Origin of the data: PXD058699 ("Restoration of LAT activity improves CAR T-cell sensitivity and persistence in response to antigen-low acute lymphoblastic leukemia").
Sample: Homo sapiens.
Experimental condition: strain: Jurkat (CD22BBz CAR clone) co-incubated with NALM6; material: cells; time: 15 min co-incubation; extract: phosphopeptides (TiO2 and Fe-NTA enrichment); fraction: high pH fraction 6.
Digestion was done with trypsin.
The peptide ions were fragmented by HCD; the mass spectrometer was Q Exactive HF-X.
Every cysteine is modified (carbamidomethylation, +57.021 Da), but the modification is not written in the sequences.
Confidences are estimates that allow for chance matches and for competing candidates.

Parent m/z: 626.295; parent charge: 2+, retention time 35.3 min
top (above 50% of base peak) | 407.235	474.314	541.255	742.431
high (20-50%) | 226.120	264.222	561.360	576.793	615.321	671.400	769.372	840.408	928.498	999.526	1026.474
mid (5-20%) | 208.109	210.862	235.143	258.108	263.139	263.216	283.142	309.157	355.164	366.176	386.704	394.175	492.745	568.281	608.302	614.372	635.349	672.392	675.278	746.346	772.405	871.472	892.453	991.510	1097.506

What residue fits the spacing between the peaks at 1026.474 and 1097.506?
Taking the difference yields 71.032, in agreement with alanine (A), residue mass 71.037.

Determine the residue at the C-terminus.
R (arginine).

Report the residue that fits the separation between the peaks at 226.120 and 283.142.
Here the gap is 57.022, a match for glycine (G) with its residue mass of 57.021.

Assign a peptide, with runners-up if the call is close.
GPAGEAGAS(ph)PPVR(+6)
Assignment confidence: 0.99

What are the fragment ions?
y4 (474.31), y7 (769.37), y8 (840.41), y10 (1026.47), y11 (1097.51), b3 (226.12), b4 (283.14), y6-H3PO4 (614.37), y7-H3PO4 (671.40), y8-H3PO4 (742.43), y9-H3PO4 (871.47), y10-H3PO4 (928.50), y11-H3PO4 (999.53), b3-H2O (208.11), b5-H2O (394.18), int. AGE (258.11), int. PAGE (355.16)

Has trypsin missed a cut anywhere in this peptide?
Missed sites: 0.

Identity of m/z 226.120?
The identity of the m/z 226.120 peak is b3: the first 3 residues (GPA), charge 1+.

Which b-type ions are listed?
b3 and b4.

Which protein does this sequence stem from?
Beta-2-syntrophin (SNTB2, Q13425), residues 102 to 114.